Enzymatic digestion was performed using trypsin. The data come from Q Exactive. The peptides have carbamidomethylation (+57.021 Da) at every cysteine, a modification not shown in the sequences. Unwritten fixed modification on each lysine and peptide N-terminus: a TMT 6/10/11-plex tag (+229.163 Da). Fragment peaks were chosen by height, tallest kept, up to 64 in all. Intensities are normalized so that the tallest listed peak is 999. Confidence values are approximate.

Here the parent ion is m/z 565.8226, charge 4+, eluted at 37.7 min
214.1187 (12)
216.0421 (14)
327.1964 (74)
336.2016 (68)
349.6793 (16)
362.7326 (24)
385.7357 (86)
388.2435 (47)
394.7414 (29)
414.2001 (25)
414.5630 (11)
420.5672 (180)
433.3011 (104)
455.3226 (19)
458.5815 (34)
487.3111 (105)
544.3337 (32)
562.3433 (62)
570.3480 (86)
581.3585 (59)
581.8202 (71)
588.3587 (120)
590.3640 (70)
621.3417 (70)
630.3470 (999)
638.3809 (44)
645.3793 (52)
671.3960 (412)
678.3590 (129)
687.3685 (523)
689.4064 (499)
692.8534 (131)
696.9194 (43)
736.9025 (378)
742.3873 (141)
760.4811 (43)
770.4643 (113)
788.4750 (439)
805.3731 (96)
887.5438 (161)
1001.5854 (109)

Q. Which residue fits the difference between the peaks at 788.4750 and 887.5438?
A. Delta = 99.0688; match: valine (V) (residue mass 99.0684).

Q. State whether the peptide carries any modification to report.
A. Yes. What should be reported: phosphorylation on Y11.

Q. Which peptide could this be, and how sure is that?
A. SAVTTVVNPKY(+79.97)EGK
Estimated probability: 0.99

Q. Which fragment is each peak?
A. y6^2+ = 630.3470, y7^2+ = 687.3685, b5 = 689.4064, b6 = 788.4750, b5-H2O = 671.3960, y8^2+ = 736.9025, y6^3+ = 420.5672, b7 = 887.5438, y7-H2O^2+ = 678.3590, b4 = 588.3587, b6-H2O = 770.4643, b8 = 1001.5854, b3 = 487.3111, y2 = 433.3011, y4 = 805.3731, b4-H2O = 570.3480, y5^2+ = 581.8202, y6-H2O^2+ = 621.3417, y3 = 562.3433, b2 = 388.2435, a6 = 760.4811, y7^3+ = 458.5815, y3-H2O = 544.3337, int(PK) = 455.3226, Imm-Y(ph) = 216.0421, int(VN) = 214.1187

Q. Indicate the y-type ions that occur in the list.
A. y2, y3, y4, y5, y6, y7 and y8.

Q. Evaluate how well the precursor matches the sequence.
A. The deviation from the calculated m/z of 565.8194 is +5.7 ppm.

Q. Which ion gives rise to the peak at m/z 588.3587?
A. Peak at m/z 588.3587, assigned b4: the first 4 residues (SAVT), charge 1+.